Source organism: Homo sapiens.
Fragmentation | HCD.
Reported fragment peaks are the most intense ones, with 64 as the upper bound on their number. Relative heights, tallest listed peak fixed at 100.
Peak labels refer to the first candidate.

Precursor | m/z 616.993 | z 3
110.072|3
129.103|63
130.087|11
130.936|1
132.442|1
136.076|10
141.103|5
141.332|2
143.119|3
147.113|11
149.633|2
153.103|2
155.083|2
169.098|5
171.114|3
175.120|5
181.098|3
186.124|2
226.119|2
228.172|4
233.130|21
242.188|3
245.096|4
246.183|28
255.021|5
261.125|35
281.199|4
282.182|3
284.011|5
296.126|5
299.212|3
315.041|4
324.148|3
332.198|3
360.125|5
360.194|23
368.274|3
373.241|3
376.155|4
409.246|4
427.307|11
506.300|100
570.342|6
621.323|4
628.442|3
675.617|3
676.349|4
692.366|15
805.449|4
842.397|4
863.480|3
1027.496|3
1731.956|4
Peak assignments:
mz,ion
147.113,y1
246.183,y2
409.246,y3
506.300,y4
621.323,y5
692.366,y6
805.449,y7
186.124,b2
299.212,b3
427.307,b4
129.103,y1-H2O
130.087,y1-NH3
228.172,y2-H2O
169.098,b2-NH3
281.199,b3-H2O
282.182,b3-NH3
141.103,b3-H2O++
1027.496,b10-NH3
143.119,GL-CO internal
171.114,GL internal
233.130,PY-CO internal
242.188,LK internal
245.096,PM[Oxidation] internal
261.125,PY internal
360.125,PM[Oxidation]D internal
360.194,PYV internal
376.155,DPY internal
136.076,imm. Y
Peptide matches:
  KGLKPM[Oxidation]DSNGLADPYVK | confident
Species: Homo sapiens
Order taken from the database: K1-G2, P5-G10